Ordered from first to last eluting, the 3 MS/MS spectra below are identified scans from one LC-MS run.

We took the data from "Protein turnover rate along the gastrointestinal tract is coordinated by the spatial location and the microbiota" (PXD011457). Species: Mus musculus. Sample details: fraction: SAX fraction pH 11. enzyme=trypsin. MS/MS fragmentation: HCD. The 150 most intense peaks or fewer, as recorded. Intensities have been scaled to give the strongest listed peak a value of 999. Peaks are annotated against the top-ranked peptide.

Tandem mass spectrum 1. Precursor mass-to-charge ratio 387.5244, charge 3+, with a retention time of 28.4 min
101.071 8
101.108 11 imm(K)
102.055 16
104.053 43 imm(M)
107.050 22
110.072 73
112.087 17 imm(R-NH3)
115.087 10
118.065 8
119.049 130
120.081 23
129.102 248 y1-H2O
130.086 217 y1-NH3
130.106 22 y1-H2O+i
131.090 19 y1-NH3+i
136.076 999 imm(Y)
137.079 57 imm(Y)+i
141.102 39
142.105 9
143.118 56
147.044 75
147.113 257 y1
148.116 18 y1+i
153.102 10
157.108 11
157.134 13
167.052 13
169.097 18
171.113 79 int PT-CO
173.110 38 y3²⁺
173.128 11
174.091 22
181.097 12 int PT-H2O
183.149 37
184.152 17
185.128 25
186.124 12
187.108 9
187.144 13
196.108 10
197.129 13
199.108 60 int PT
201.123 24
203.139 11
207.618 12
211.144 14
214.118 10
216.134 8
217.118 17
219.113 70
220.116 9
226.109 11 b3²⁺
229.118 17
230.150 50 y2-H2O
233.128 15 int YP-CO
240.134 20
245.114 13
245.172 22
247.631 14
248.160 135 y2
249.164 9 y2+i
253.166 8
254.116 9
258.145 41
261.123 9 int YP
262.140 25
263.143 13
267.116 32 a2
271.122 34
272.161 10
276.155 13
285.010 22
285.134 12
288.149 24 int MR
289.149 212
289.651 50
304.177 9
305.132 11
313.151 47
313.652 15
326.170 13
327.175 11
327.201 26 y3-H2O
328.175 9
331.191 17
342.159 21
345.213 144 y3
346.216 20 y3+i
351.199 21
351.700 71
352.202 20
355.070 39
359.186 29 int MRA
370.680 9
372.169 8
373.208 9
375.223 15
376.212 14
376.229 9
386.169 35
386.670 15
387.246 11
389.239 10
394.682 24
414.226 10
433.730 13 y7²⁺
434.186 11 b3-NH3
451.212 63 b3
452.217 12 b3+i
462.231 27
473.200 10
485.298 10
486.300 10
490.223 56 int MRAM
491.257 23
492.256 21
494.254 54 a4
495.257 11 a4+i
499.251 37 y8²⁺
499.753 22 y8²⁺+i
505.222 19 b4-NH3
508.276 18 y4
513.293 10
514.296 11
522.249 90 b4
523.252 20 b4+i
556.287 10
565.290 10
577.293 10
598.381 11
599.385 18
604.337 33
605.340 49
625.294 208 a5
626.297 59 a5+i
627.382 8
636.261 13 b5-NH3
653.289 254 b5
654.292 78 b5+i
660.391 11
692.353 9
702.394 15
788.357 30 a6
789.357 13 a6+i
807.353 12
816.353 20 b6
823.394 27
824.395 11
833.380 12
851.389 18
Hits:
- YMRAMYPTK: very strong
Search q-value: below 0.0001
Taxon: Mus musculus

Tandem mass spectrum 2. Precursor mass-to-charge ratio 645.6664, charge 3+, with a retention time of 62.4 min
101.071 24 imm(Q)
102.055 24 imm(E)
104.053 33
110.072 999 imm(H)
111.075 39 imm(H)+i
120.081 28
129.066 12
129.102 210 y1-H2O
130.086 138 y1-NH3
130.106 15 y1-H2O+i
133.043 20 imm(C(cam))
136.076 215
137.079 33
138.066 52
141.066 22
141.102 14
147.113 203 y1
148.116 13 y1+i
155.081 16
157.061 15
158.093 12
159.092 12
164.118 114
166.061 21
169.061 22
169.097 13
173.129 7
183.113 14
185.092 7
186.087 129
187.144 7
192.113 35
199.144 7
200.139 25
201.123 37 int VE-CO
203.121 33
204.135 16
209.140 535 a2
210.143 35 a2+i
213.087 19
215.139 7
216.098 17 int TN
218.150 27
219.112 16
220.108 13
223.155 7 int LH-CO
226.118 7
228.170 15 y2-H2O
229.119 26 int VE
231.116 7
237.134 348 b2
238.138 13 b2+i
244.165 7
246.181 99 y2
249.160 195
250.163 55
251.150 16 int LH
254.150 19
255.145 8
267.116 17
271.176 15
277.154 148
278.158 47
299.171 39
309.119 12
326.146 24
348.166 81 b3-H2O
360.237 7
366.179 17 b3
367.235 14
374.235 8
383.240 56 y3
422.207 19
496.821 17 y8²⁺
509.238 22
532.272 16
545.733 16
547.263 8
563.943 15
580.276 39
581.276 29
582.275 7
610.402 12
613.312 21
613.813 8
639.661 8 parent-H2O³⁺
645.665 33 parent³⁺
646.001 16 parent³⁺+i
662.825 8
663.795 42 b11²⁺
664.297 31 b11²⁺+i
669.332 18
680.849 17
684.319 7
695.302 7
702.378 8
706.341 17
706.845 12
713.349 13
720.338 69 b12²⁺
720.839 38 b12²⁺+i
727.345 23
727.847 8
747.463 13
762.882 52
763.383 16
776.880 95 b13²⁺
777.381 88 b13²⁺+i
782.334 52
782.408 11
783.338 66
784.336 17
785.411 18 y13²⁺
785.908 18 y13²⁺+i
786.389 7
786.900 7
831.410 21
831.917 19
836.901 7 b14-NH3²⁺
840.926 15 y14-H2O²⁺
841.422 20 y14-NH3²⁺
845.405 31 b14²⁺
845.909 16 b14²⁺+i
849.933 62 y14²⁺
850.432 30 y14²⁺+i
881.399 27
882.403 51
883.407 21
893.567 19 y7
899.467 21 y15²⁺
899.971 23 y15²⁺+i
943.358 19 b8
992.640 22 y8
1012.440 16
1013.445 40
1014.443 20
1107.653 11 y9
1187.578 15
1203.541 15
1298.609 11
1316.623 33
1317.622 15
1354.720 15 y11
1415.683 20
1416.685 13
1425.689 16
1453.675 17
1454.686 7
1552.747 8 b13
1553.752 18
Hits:
- HVETNSC(+57.02)DVQRLLHVK: very strong
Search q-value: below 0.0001
Taxon: Mus musculus

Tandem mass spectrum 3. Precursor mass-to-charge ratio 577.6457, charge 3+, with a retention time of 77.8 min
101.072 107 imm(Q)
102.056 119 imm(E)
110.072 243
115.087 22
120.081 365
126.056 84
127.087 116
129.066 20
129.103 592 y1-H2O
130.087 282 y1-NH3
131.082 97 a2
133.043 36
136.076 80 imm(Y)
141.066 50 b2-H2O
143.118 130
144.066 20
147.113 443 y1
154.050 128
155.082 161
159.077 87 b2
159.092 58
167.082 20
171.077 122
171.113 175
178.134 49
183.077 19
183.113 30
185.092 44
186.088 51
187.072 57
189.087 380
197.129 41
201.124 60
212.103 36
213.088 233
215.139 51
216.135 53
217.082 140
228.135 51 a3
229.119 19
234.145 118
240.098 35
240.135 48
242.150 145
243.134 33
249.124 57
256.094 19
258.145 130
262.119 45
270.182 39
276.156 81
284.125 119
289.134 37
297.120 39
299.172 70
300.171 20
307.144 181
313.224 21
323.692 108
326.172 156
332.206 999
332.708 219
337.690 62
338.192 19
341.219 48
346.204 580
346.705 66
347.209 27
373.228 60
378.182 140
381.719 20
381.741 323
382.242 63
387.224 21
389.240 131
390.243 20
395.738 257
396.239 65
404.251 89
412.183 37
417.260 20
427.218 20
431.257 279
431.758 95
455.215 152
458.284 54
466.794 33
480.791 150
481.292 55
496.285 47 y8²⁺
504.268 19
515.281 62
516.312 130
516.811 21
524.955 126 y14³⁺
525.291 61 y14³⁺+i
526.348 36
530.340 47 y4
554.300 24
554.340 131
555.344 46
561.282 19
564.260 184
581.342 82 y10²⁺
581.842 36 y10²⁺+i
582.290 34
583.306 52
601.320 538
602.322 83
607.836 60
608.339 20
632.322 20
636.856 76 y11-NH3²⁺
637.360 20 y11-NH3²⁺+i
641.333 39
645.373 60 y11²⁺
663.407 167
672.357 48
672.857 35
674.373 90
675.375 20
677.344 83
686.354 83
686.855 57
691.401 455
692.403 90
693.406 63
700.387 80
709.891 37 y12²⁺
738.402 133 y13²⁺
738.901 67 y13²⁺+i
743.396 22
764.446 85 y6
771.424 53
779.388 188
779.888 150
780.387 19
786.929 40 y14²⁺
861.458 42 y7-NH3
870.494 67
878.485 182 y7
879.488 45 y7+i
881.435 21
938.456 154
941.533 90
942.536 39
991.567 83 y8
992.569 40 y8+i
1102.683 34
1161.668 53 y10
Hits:
- TGPGEQGLLNAYRQVK: very strong
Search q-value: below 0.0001
Taxon: Mus musculus
Probable co-eluting peptide: SEGGFIWAC(+57.02)K, charge 2, m/z 577.77; its peaks: 217.082 = b2, 307.144 = y2, 378.182 = y3, 564.260 = y4, 677.344 = y5, 881.435 = y7, 938.456 = y8